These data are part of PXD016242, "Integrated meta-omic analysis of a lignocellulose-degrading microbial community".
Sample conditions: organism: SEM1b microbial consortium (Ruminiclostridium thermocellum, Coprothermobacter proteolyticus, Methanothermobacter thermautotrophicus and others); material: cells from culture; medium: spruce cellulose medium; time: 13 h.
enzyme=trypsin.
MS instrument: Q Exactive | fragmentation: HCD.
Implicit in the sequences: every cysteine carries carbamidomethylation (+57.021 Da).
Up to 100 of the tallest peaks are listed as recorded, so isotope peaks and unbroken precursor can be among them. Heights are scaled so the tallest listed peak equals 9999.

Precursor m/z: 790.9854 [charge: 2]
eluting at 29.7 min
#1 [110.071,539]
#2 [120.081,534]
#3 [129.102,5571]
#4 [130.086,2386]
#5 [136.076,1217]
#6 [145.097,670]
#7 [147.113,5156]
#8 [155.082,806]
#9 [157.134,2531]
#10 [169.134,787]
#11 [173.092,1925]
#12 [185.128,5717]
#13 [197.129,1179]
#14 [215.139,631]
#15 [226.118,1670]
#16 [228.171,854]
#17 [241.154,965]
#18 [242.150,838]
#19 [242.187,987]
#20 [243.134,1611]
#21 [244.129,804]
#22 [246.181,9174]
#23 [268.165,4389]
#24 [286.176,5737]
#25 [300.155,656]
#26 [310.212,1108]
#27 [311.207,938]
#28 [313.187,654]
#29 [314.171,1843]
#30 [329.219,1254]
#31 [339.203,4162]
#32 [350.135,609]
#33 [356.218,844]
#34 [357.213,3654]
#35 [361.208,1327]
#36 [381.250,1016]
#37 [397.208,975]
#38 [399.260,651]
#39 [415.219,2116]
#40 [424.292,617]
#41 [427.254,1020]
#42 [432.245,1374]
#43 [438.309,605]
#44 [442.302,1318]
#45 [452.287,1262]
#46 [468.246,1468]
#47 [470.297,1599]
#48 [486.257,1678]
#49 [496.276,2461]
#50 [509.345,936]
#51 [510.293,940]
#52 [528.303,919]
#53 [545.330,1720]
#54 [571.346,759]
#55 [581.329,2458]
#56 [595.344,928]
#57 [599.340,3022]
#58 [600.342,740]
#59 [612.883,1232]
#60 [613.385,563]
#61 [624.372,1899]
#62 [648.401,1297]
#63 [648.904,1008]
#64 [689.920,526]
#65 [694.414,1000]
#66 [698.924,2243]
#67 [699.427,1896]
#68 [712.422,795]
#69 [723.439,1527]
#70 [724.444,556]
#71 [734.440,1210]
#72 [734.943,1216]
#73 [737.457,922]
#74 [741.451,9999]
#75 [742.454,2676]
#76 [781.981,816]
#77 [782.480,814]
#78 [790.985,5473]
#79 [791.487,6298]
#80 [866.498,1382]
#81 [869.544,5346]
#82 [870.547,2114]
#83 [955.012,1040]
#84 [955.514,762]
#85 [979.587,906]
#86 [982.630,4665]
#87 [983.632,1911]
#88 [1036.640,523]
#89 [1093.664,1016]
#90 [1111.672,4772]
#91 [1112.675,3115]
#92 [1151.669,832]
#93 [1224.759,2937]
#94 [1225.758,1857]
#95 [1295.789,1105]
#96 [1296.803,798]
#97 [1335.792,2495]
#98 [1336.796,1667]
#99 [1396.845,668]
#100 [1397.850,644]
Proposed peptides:
1) LATALEIKPVLADVK: secure, 99%
Molecular formula: C73H129N17O21
Error: +0.9 ppm
Share of listed intensity explained: 89%
Cleavages seen: 13 of 14
Protein: Type II secretion system protein E (Cthe_1107, A3DEG0)
Species: Acetivibrio thermocellus
Neutral mass: 1579.956 Da
Fragment annotation: 147.113 [y1]; 246.181 [y2]; 361.208 [y3]; 432.245 [y4]; 545.330 [y5]; 741.451 [y7]; 869.544 [y8]; 982.630 [y9]; 1111.672 [y10]; 1224.759 [y11]; 612.883 [y11^2]; 1295.789 [y12]; 648.401 [y12^2]; 1396.845 [y13]; 698.924 [y13^2]; 734.440 [y14^2]; 185.128 [b2]; 286.176 [b3]; 357.213 [b4]; 470.297 [b5]; 599.340 [b6]; 712.422 [b7]; 1036.640 [b10]; 1335.792 [b13]; 129.102 [y1-18]; 130.086 [y1-17]; 228.171 [y2-18]; 415.219 [y4-17]; 528.303 [y5-17]; 723.439 [y7-18]; 1093.664 [y10-18]; 689.920 [y13-18^2]; 268.165 [b3-18]; 339.203 [b4-18]; 452.287 [b5-18]; 581.329 [b6-18]; 694.414 [b7-18]; 157.134 [a2]; 329.219 [a4]; 442.302 [a5]; 571.346 [a6]; 781.981 [precursor-18^2]; 790.985 [precursor^2]; 145.097 [int. AT-28]; 155.082 [int. AT-18]; 169.134 [int. PV-28]; 173.092 [int. AT]; 197.129 [int. PV]; 215.139 [int. LE-28]; 226.118 [int. ATA-18]; 242.187 [int. IK]; 243.134 [int. LE]; 244.129 [int. ATA]; 300.155 [int. LAD]; 310.212 [int. PVL]; 314.171 [int. ALE]; 356.218 [int. LEI]; 381.250 [int. PVLA]; 427.254 [int. ALEI]; 438.309 [int. IKPV]; 496.276 [int. PVLAD]; 595.344 [int. PVLADV]; 600.342 [b6 13C]; 613.385 [y11^2 13C]; 648.904 [y12^2 13C]; 699.427 [y13^2 13C]; 724.444 [y7-18 13C]; 734.943 [y14^2 13C]; 742.454 [y7 13C]; 782.480 [precursor-18^2 13C]; 791.487 [precursor^2 13C]; 870.547 [y8 13C]; 983.632 [y9 13C]; 1112.675 [y10 13C]; 1225.758 [y11 13C]; 1296.803 [y12 13C]; 1336.796 [b13 13C]; 1397.850 [y13 13C]